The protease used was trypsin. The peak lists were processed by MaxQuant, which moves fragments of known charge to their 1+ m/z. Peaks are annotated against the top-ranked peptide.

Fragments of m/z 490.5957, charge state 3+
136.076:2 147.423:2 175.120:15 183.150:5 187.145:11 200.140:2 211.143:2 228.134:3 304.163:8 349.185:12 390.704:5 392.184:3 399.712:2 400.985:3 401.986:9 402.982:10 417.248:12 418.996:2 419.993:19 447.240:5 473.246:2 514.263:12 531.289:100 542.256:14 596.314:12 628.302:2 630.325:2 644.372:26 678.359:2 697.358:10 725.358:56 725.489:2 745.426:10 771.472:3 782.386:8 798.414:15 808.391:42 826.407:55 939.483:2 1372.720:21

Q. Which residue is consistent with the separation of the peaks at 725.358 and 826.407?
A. They sit 101.049 apart, and that matches threonine (T) (residue mass 101.048).

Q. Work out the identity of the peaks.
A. 531.289 = y4, 725.358 = b7, 826.407 = b8, 808.391 = b8-H2O, 644.372 = y5, 1372.720 = y12, 798.414 = a8, 175.120 = y1, 514.263 = y4-NH3, 596.314 = b6, 417.248 = y3, 745.426 = y6, 304.163 = y2, 183.150 = a2, 228.134 = int(IN), 211.143 = b2, 678.359 = y12-NH3^2, 939.483 = b9, 630.325 = y11^2, 200.140 = int(IN-CO)

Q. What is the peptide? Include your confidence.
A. PLRDGGETINLER (confidence 0.99)

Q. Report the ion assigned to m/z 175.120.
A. You are looking at y1 at m/z 175.120, which corresponds to the last residue (R), charge 1+.

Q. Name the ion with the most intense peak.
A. m/z 531.289 corresponds to y4, i.e. the last 4 residues (NLER), charge 1+.

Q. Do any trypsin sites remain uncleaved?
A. The count is 1, after R3.

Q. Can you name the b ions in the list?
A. b2, b6, b7, b8 and b9.